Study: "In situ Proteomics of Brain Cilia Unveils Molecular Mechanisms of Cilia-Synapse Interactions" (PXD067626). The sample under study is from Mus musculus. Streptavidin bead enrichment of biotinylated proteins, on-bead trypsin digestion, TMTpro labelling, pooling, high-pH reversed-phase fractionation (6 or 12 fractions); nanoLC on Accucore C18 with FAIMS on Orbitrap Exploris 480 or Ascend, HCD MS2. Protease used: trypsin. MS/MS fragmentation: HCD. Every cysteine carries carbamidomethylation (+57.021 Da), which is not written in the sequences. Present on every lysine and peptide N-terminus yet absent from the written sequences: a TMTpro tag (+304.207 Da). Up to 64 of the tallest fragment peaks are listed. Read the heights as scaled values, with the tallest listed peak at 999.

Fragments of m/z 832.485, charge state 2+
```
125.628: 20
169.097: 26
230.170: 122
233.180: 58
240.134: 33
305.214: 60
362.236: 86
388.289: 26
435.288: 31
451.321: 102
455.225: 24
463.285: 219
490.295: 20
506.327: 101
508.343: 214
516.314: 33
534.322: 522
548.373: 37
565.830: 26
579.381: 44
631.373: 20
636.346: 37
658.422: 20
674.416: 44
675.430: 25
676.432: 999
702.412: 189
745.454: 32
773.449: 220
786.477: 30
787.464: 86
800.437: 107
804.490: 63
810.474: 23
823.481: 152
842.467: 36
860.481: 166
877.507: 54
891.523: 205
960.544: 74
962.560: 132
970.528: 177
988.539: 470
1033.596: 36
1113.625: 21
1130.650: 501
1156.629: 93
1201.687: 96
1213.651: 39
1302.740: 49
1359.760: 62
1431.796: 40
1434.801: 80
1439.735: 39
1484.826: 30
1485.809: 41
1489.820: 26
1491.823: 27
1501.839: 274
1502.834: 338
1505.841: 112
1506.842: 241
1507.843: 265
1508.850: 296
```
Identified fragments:
  451.321 y1 +K
  508.343 y2 +G
  579.381 y3 +A
  676.432 y4 +P
  804.490 y5 +Q
  891.523 y6 +S
  962.560 y7 +A
  1033.596 y8 +A
  1130.650 y9 +P
  565.830 y9++
  1201.687 y10 +A
  1302.740 y11 +T
  362.236 b1 +G
  463.285 b2 +T
  534.322 b3 +A
  631.373 b4 +P
  702.412 b5 +A
  773.449 b6 +A
  860.481 b7 +S
  988.539 b8 +Q
  1156.629 b10 +PA
  1213.651 b11 +G
  658.422 y4-H2O
  787.464 y5-NH3
  1113.625 y9-NH3
  516.314 b3-H2O
  842.467 b7-H2O
  970.528 b8-H2O
  435.288 a2
  506.327 a3
  674.416 a5
  745.454 a6
  960.544 a8
  823.481 parent-H2O++
  169.097 int(AP)
  240.134 int(APA)
  455.225 int(PAASQ)
  305.214 tag ion
Best match: GTAPAASQPAGK
Estimated confidence: 99%
Other possibilities: none close
Modified residues: only the fixed ones
Formula: C60[13C]14H124N16[15N]4O22
Theoretical neutral mass: 1662.9550 Da
Explained intensity: 69%
Bond coverage: 11 of 11
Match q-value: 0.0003
From protein: Protein bassoon (Bsn, O88737)
Position in protein: 3824-3835